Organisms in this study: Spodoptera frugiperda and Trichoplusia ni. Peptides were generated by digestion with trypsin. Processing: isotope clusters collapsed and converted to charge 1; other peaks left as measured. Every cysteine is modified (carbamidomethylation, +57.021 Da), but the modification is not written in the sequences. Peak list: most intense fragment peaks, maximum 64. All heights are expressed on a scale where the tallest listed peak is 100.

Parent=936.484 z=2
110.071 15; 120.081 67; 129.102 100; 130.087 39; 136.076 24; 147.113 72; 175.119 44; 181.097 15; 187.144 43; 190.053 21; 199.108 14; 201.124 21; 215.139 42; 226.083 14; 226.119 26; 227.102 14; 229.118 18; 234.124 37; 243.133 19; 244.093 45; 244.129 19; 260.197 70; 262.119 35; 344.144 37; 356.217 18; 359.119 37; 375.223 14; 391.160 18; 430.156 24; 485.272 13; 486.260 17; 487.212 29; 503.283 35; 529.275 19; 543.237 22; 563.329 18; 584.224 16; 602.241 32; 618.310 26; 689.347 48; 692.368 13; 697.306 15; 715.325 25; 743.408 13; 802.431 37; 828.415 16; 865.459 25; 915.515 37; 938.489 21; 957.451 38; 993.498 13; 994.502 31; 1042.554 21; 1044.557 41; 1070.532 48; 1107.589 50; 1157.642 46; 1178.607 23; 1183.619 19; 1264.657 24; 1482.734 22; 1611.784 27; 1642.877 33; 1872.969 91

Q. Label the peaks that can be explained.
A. y1 +K at 147.113; y2 +I at 260.197; y3 +D at 375.223; y4 +Q at 503.283; y5 +D at 618.310; y6 +A at 689.347; y7 +L at 802.431; y8 +L at 915.515; y9 +E at 1044.557; y10 +L at 1157.642; b2 +KD at 244.129; b4 +QD at 487.212; b5 +D at 602.241; b6 +L at 715.325; b7 +L at 828.415; b8 +E at 957.451; b9 +L at 1070.532; b10 +L at 1183.619; y1-H2O at 129.102; y1-NH3 at 130.087; y4-H2O at 485.272; y4-NH3 at 486.260; b2-H2O at 226.119; b2-NH3 at 227.102; internal DL-CO at 201.124; internal LE-CO at 215.139; internal DL at 229.118; internal LE at 243.133; internal DQ at 244.093; internal DDL at 344.144; internal LLE at 356.217; internal DQD at 359.119; internal ADQD at 430.156

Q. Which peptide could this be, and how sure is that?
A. KDQDDLLELLADQDIK
Conf.: firm

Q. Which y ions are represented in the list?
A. y1, y2, y3, y4, y5, y6, y7, y8, y9 and y10.

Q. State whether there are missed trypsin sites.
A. The peptide has 1, after K1.

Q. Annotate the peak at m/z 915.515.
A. m/z 915.515, ion y8, the last 8 residues (LLADQDIK), charge 1+.